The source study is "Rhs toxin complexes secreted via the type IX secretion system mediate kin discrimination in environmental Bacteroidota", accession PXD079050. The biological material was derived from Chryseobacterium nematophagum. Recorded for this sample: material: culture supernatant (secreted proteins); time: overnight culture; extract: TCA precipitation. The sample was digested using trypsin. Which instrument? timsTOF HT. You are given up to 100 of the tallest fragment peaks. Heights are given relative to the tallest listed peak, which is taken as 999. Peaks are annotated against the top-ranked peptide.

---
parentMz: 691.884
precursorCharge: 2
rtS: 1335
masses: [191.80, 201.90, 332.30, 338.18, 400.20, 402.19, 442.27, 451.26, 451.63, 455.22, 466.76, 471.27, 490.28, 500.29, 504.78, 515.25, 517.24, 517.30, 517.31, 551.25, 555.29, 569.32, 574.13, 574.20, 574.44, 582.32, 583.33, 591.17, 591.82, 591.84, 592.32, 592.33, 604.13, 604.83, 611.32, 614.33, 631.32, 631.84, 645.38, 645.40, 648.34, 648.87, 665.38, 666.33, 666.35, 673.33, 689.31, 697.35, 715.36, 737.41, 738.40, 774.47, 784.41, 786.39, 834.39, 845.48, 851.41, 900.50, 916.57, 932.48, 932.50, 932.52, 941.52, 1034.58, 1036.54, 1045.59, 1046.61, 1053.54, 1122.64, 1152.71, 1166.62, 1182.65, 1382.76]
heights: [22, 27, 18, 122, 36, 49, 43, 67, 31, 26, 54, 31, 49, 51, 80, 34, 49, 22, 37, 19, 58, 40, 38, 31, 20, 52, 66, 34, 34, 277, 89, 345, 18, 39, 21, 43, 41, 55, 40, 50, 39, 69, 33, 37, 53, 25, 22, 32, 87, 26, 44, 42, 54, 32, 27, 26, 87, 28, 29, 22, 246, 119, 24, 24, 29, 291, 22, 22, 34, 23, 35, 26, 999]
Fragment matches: 338.18 b3, 442.27 y4-18, 451.26 b4, 466.76 y9^2, 517.30 y5, 583.33 b11^2, 591.84 y11^2, 592.33 y11^2 13C, 645.40 y6, 845.48 y8, 932.50 y9, 1045.59 y10, 1182.65 y11, 1382.76 precursor
Call: SIHISAQ(deam)KGEIAK (confidence 0.95)
Share of listed intensity explained: 53%
Bonds covered: 7 of 12
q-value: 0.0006
Measured neutral mass: 1381.753 Da
Order taken from the database: S1-I2, A6-Q7, G9-I11, A12-K13